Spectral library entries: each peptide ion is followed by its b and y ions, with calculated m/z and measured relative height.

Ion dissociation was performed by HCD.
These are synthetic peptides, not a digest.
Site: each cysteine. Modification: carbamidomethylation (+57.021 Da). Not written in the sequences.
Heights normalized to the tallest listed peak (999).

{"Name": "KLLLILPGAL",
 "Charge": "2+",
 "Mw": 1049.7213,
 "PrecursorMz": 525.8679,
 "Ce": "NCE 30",
 "mass": [357.213, 470.297, 694.523, 581.438, 132.102, 919.634, 848.597, 468.354, 203.139, 355.270, 260.160, 242.186, 424.802, 347.765, 396.291],
 "y": [999, 659, 629, 559, 480, 400, 330, 190, 160, 110, 50, 40, 40, 20, 10],
 "label": ["y_4", "y_5", "b_6", "b_5", "y_1", "b_9", "b_8", "b_4", "y_2", "b_3", "y_3", "b_2", "b_8++", "b_6++", "b_7++"]}

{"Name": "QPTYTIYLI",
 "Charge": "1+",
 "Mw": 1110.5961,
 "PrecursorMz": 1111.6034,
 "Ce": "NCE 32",
 "mass": [704.361, 980.509, 591.277, 867.425, 327.166],
 "y": [999, 999, 845, 768, 692],
 "label": ["b_6", "b_8", "b_5", "b_7", "b_3"]}

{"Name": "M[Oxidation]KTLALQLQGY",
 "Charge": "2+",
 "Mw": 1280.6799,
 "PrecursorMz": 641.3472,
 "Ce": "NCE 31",
 "mass": [802.449, 561.307, 674.391, 401.728, 239.103, 182.081, 915.533, 367.161, 276.138, 550.810, 377.185, 490.269, 1043.592, 337.699, 458.270, 480.245, 721.388],
 "y": [999, 719, 679, 599, 559, 519, 400, 360, 280, 240, 200, 200, 200, 160, 160, 120, 80],
 "label": ["b_7", "b_5", "b_6", "b_7++", "y_2", "y_1", "b_8", "y_3", "b_2", "b_10++", "b_3", "b_4", "b_9", "b_6++", "b_8++", "y_4", "y_6"]}

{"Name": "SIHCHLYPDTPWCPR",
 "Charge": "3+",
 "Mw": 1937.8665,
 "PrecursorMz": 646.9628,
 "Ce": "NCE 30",
 "mass": [715.334, 1028.462, 748.356, 816.382, 911.419, 358.171, 635.272, 374.682, 456.213, 514.735, 618.282, 931.409, 432.202, 562.253, 596.266, 272.172, 318.140, 338.182, 201.123, 408.695, 498.213, 1008.472, 869.883, 1191.525, 175.119, 1123.499, 1304.609],
 "y": [999, 809, 500, 490, 490, 420, 400, 380, 340, 330, 250, 210, 150, 120, 120, 110, 110, 90, 80, 80, 70, 70, 40, 40, 30, 30, 30],
 "label": ["y_5", "y_8", "b_6", "y_6", "b_7", "y_5++", "b_5", "b_6++", "b_7++", "y_8++", "y_4", "y_7", "y_3", "b_9++", "y_9++", "y_2", "b_5++", "b_3", "b_2", "y_6++", "b_4", "b_8", "y_13++", "y_9", "y_1", "b_9", "y_10"]}

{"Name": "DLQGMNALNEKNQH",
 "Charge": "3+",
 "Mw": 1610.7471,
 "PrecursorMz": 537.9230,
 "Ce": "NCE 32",
 "mass": [156.077, 229.118, 628.296, 769.359, 534.265, 441.725, 882.443, 477.244, 526.273, 655.316, 692.325, 398.178, 599.785, 953.480, 357.177, 385.183, 284.135],
 "y": [999, 230, 170, 120, 100, 70, 70, 60, 60, 60, 60, 50, 40, 40, 30, 30, 20],
 "label": ["y_1", "b_2", "y_11++", "y_6", "y_9++", "y_7++", "y_7", "y_8++", "y_4", "y_5", "y_12++", "y_3", "y_10++", "y_8", "b_3", "y_6++", "y_2"]}

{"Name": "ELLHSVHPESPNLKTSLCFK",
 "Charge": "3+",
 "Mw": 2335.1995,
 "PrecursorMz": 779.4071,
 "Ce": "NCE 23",
 "mass": [760.893, 647.845, 829.422, 922.472, 816.436, 243.134, 991.002, 493.277, 604.329, 727.375, 755.376, 791.423, 1042.532, 1047.544, 878.956, 883.471, 521.769, 580.309, 679.377],
 "y": [999, 428, 428, 428, 357, 285, 285, 214, 214, 214, 214, 214, 214, 214, 143, 143, 71, 71, 71],
 "label": ["y_13++", "y_11++", "y_14++", "y_16++", "b_7", "b_2", "y_17++", "b_4", "y_10++", "b_13++", "y_6", "b_14++", "b_9", "y_18++", "y_15++", "y_7", "b_9++", "b_5", "b_6"]}

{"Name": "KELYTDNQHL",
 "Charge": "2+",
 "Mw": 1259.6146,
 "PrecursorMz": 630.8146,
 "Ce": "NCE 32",
 "mass": [269.161, 1003.484, 890.400, 727.337, 992.468, 1132.527, 371.229, 258.145, 626.289, 511.262, 565.267, 750.367, 534.292, 864.410, 397.219, 635.340, 432.709],
 "y": [999, 765, 753, 675, 467, 402, 311, 272, 259, 246, 234, 169, 143, 117, 78, 52, 39],
 "label": ["y_2", "y_8", "y_7", "y_6", "b_8", "y_9", "b_3", "b_2", "y_5", "y_4", "b_9++", "b_6", "b_4", "b_7", "y_3", "b_5", "b_7++"]}

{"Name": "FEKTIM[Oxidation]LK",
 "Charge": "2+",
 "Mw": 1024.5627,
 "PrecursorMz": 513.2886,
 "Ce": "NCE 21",
 "mass": [375.233, 749.459, 277.118, 621.364, 439.754, 520.316, 147.113, 879.464, 506.261, 405.213, 407.232, 260.197, 878.502, 766.380, 619.345],
 "y": [999, 939, 659, 659, 290, 170, 150, 130, 120, 110, 90, 80, 80, 60, 40],
 "label": ["y_6++", "y_6", "b_2", "y_5", "y_7++", "y_4", "y_1", "b_7", "b_4", "b_3", "y_3", "y_2", "y_7", "b_6", "b_5"]}

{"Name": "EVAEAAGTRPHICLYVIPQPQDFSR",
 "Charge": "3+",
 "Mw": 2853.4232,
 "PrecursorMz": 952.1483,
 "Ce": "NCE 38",
 "mass": [974.469, 409.219, 749.358, 229.118, 696.838, 1087.553, 175.119, 300.155, 560.281, 1186.621, 885.442, 524.246, 1119.554, 429.198, 753.380, 1213.624, 1349.685, 616.823, 262.151, 1142.586, 1313.663, 877.416, 1178.105, 1622.800, 500.235, 571.272, 593.814, 652.305, 1232.638, 1278.145, 1462.769, 375.182, 834.912, 1767.885, 1969.995],
 "y": [999, 500, 430, 250, 210, 180, 150, 130, 120, 120, 90, 80, 80, 70, 70, 70, 70, 60, 50, 50, 50, 40, 40, 40, 30, 30, 30, 30, 30, 30, 30, 20, 20, 10, 10],
 "label": ["y_8", "y_3", "y_6", "b_2", "b_13++", "y_9", "y_1", "b_3", "b_11++", "y_10", "b_9", "y_4", "b_11", "b_4", "b_14++", "y_21++", "y_11", "b_12++", "y_2", "y_19++", "y_23++", "y_7", "y_20++", "y_13", "b_5", "b_6", "y_10++", "y_5", "b_12", "y_22++", "y_12", "y_6++", "b_15++", "b_16", "y_16"]}

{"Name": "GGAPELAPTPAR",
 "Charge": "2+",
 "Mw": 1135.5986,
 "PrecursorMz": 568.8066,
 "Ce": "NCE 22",
 "mass": [476.267, 541.309, 596.304, 612.346, 525.267, 511.785, 725.430, 343.209, 412.183, 951.526, 186.087, 854.473, 283.140, 794.404],
 "y": [999, 360, 190, 160, 100, 50, 50, 30, 30, 30, 20, 20, 10, 10],
 "label": ["y_9++", "y_5", "b_7", "y_6", "b_6", "y_10++", "y_7", "y_3", "b_5", "y_9", "b_3", "y_8", "b_4", "b_9"]}

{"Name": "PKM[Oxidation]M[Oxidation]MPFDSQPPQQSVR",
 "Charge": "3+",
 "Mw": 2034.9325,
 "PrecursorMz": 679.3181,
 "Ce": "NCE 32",
 "mass": [811.442, 406.225, 714.389, 357.698, 505.711, 651.266, 613.256, 1225.505, 549.227, 175.119, 373.190, 226.155, 361.219, 489.278, 617.337, 895.387, 1010.414, 1026.533, 520.226, 693.344, 939.501, 448.197],
 "y": [999, 799, 290, 110, 110, 100, 60, 60, 50, 40, 40, 30, 30, 30, 30, 30, 30, 30, 20, 20, 20, 10],
 "label": ["y_7", "y_7++", "y_6", "y_6++", "b_8++", "b_5", "b_10++", "b_10", "b_9++", "y_1", "b_3", "b_2", "y_3", "y_4", "y_5", "b_7", "b_8", "y_9", "b_4", "y_12++", "y_8", "b_7++"]}

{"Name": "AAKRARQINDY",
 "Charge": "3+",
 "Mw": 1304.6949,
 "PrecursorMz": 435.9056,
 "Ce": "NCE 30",
 "mass": [562.818, 505.304, 182.081, 617.836, 297.108, 448.283, 582.318, 327.712, 391.741, 143.081],
 "y": [999, 400, 260, 90, 80, 80, 80, 40, 40, 20],
 "label": ["b_10++", "b_9++", "y_1", "y_10++", "y_2", "b_8++", "y_9++", "b_6++", "b_7++", "b_2"]}

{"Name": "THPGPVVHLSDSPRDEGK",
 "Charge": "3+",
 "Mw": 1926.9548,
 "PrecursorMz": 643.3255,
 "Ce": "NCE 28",
 "mass": [845.431, 239.114, 788.390, 990.449, 796.905, 167.092, 768.394, 1103.533, 1240.592, 413.222, 620.799, 688.378],
 "y": [999, 460, 50, 50, 40, 30, 30, 30, 30, 20, 10, 10],
 "label": ["y_16++", "b_2", "y_7", "y_9", "y_15++", "y_3++", "y_14++", "y_10", "y_11", "b_8++", "y_11++", "b_7"]}

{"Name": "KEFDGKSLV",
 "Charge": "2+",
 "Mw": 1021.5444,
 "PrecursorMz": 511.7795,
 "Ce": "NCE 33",
 "mass": [705.357, 765.414, 894.457, 453.240, 520.240, 231.170, 577.262, 792.389, 118.086, 396.698, 503.319, 618.346, 258.145, 405.213, 905.473, 446.297, 318.202, 353.182],
 "y": [999, 932, 566, 533, 533, 433, 400, 400, 333, 333, 333, 333, 266, 266, 200, 133, 67, 67],
 "label": ["b_6", "y_7", "y_8", "b_8++", "b_4", "y_2", "b_5", "b_7", "y_1", "b_7++", "y_5", "y_6", "b_2", "b_3", "b_8", "y_4", "y_3", "b_6++"]}